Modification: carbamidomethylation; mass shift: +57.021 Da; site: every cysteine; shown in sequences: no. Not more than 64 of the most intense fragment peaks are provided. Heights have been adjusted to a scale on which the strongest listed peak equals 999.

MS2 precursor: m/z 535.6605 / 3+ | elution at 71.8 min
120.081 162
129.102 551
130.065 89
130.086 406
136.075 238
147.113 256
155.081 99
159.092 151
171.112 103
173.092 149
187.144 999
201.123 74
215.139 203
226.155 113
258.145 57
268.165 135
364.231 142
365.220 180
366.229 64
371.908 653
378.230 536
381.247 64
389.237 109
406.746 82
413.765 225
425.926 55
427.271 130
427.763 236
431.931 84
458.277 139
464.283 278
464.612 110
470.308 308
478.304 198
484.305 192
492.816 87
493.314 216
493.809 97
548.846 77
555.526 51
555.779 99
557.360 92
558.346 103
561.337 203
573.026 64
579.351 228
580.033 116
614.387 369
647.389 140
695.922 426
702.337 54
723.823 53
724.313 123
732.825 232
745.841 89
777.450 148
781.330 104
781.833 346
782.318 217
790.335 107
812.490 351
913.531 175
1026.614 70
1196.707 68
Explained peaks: y1 +K 147.113, y3 +LE 389.237, y5 +PK 614.387, y7 +PT 812.490, y7++ 406.746, y8 +T 913.531, y9 +L 1026.614, y11 +GL 1196.707, y12++ +P 647.389, y12+++ 431.931, y13++ +P 695.922, y13+++ 464.283, b2 +TL 215.139, b6 579.351, y1-H2O 129.102, y1-NH3 130.086, y2-H2O 258.145, b6-H2O 561.337, a2 187.144, internal PGL 268.165, internal LPPG 365.220, internal PGLL 381.247, internal PPGLL 478.304
Peptide call: TLPPGLLTPTPKLEK
ID confidence: confident
Alternatives: none found
Modifications: none; Elemental formula: C75H129N17O21; Error: +3.0 ppm; Intensity explained: 47%; Source protein: Platelet glycoprotein Ib alpha chain (GP1BA, P07359); Location: 154-168; Organism: Homo sapiens; Measured neutral mass: 1603.960 Da; Order taken from the database: T1-L2, G5-L6, P9-T10, P11-K12, L13-E14

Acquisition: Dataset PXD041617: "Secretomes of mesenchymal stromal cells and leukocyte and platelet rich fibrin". Sample from Homo sapiens. Conditions of this sample: material: L-PRF conditioned medium; extract: conditioned medium, 3 kDa ultrafiltration. Cleaved with trypsin. The instrument in this experiment was LTQ Orbitrap Elite; ions were fragmented by HCD.